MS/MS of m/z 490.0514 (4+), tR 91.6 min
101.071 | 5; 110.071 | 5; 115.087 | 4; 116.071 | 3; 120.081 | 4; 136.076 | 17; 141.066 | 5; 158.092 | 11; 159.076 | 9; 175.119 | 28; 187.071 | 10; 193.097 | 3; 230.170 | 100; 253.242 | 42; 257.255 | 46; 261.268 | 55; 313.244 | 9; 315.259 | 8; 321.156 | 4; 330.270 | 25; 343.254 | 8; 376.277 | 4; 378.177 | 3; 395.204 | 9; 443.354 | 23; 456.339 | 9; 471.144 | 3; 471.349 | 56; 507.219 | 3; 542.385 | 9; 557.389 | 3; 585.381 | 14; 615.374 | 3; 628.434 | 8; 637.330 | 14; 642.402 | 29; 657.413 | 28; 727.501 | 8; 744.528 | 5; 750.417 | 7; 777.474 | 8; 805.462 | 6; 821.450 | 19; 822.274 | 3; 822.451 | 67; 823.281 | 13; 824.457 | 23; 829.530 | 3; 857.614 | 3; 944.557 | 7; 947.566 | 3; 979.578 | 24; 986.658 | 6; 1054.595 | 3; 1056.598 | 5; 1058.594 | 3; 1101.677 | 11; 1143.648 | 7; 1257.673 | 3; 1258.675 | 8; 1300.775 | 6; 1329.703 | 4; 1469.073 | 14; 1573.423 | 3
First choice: K[+229.1629]LADAQDEIVK[+229.1629]LR (prob. 0.95)
Modified residues: a TMT 6/10/11-plex tag on K1 and a TMT 6/10/11-plex tag on K11 | Formula: C81[13C]8H155N21[15N]2O25 | Calculated mass: 1956.1774 Da | Bond coverage: 9 of 12 | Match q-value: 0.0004 | From protein: Mitochondria-eating protein (MGAL_10B062351, A0A8B6E622) | Protein's organism: Mytilus galloprovincialis | Order not fixed by the main ion series: K1-L2, V10-L12
Ions assigned:
intact tag: 230.170
b(2): 471.349
y(1): 175.119
b(4): 657.413
a(1): 330.270
a(2): 443.354
y(1)-NH3: 158.092
y(7): 1101.677
b(3): 542.385
y(3)-NH3: 628.434
y(4)-NH3: 727.501
y(6): 986.658
y(9): 1300.775
y(4): 744.528
imm(Q): 101.071
y(8)++: 615.374
y(5): 857.614

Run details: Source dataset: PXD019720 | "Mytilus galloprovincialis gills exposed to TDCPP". Organism of origin: Mytilus galloprovincialis. Enzyme used for proteolysis: trypsin. Mass spectrometer used: LTQ Orbitrap Elite.